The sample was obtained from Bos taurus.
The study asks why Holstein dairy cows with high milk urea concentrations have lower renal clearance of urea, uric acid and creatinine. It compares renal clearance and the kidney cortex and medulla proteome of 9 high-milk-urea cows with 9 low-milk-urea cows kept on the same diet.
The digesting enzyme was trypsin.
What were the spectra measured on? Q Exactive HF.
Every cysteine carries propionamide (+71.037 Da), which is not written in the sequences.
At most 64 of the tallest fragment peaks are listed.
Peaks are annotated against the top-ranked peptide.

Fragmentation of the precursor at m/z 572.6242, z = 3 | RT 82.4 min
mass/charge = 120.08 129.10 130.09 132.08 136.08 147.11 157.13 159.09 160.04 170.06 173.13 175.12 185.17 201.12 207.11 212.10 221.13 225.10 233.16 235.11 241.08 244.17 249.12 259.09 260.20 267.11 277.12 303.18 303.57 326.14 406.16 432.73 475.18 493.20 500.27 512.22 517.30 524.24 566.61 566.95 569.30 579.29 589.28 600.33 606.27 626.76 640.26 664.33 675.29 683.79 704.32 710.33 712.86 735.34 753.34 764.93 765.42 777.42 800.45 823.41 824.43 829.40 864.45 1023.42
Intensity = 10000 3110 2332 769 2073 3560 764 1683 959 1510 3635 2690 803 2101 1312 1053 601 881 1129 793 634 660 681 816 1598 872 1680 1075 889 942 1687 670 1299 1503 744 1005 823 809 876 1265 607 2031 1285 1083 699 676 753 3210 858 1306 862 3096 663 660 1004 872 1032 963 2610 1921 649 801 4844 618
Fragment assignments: 120.08 is imm(F); 129.10 is y1-H2O; 130.09 is y1-NH3; 147.11 is y1; 173.13 is a2; 201.12 is b2; 207.11 is int(SF-CO); 235.11 is int(SF); 241.08 is int(EE-H2O); 249.12 is int(FE-CO); 259.09 is int(EE); 260.20 is y2; 277.12 is int(FE); 406.16 is int(FEE); 432.73 is y7++; 493.20 is int(SFEE); 500.27 is y4-NH3; 517.30 is y4; 566.61 is p-H2O+++; 566.95 is p-NH3+++; 600.33 is y5-CH4SO; 606.27 is b5; 664.33 is y5; 735.34 is b6-H2O; 753.34 is b6; 777.42 is y6; 800.45 is y7-CH4SO; 864.45 is y7
Potential peptides:
1) ISFEEFVSLM[Oxidation]QELK, 99%
Mods: oxidation on M10 | Chemical formula: C78H122N16O25S | Monoisotopic mass: 1714.8488 Da | Error: +1.2 ppm | Explained intensity: 58% | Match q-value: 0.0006 | Protein: Plastin-1 (PLS1, A6H742) | Position in protein: 71-84 | Taxon: Bos taurus | Observed mass: 1714.851 Da